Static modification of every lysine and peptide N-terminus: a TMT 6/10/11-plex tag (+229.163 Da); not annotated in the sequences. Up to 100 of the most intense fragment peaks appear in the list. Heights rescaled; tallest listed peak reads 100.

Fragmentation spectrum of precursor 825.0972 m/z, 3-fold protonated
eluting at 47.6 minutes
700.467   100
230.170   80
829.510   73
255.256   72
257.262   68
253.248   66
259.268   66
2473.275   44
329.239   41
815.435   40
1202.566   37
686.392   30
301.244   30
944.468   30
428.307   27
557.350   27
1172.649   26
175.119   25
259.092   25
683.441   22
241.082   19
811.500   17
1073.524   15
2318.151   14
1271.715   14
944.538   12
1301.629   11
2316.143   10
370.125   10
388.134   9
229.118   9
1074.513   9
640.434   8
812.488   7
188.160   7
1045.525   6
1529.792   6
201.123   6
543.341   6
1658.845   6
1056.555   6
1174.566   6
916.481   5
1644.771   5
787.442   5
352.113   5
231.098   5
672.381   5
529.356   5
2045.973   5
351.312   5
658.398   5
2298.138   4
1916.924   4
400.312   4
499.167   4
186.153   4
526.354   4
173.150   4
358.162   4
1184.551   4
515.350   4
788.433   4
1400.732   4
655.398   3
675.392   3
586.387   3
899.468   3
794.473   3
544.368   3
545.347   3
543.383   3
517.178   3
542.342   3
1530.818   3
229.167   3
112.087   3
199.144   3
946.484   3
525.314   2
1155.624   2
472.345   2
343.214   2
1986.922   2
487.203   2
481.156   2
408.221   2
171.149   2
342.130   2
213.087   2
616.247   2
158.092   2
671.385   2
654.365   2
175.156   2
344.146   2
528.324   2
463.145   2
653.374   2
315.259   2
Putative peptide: unassigned
Precursor neutral mass: 2472.270 Da

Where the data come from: Sample source (organism): Lathyrus oleraceus subsp. oleraceus. The sample: material: seed protein isolate. Proteolysis: trypsin. For these measurements the instrument was Q Exactive.